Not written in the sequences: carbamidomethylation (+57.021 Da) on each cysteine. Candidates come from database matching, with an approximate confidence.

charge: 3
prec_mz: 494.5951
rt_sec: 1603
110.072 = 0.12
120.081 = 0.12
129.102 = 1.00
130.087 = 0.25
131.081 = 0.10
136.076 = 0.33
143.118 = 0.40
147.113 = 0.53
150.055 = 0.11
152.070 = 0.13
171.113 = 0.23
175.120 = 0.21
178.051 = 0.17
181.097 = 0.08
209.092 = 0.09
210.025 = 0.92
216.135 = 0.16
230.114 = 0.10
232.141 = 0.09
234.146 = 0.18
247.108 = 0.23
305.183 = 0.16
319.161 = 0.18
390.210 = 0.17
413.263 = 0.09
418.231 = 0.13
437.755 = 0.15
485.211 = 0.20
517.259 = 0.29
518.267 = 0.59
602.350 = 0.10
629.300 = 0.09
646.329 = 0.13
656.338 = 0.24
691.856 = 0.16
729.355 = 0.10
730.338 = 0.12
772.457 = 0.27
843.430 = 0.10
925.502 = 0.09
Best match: VAGGSNAGHTIVVGDK (90%)
Mods: none; Calculated mass: 1480.7634 Da; Intensity explained: 36%; Bonds covered: 5 of 15; Protein: Adenylosuccinate synthetase (Esi_0308_0007, D7FWL0)
What each peak is:
129.10,y1-18
147.11,y1
143.12,a2
130.09,y1-17
656.34,y14^2
171.11,b2
319.16,y3
691.86,y15^2
418.23,y4
110.07,imm H

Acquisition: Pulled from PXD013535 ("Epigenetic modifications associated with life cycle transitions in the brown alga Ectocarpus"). The biological material was derived from Ectocarpus siliculosus. Sample conditions: strain: Ec32; material: histones from isolated nuclei; extract: acid-extracted histones, SDS-PAGE gel band, protease digest. Protein cleavage by trypsin. MS/MS on Q Exactive HF-X, fragmentation by HCD.